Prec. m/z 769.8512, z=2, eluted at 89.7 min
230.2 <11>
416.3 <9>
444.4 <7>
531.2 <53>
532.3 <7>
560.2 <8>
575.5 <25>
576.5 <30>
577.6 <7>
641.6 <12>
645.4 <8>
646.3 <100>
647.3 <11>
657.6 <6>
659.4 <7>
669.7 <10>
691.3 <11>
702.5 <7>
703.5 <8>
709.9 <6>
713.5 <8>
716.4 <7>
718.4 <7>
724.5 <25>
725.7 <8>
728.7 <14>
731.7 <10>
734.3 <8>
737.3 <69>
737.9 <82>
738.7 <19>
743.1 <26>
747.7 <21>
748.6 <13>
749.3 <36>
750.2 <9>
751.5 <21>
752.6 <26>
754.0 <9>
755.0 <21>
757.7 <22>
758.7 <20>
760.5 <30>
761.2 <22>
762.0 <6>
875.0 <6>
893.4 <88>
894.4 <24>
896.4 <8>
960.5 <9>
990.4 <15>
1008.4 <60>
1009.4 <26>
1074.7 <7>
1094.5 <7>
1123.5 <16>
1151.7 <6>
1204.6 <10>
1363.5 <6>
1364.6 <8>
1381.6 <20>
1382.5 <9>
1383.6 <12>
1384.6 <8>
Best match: [+229.1629]-WDDTTC[+57.0215]PVC[+57.0215]R 0.99
Molecular formula: C61[13C]4H100N17[15N]O21S2
Error: +1.4 ppm
Share of listed intensity explained: 35%
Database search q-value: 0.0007
Species: Homo sapiens
Measured neutral mass: 1537.688 Da
Order taken from the database: C6-V8
Fragment matches: [(646.3, "b3"), (893.4, "y7"), (1008.4, "y8"), (531.2, "y4 or b2"), (1009.4, "y8 isotope"), (894.4, "y7 isotope"), (1123.5, "y9"), (990.4, "b6-H2O or y8-H2O"), (647.3, "b3 isotope"), (691.3, "y5"), (1204.6, "b8"), (416.3, "b1"), (1364.6, "b9")]

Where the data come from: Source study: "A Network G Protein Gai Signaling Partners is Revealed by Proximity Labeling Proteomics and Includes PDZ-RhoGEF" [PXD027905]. Sample organism: Homo sapiens. The protease used was trypsin. Mass spectrometer Orbitrap Fusion, fragmentation CID. MS2 resolution: low (0.5 m/z tolerance).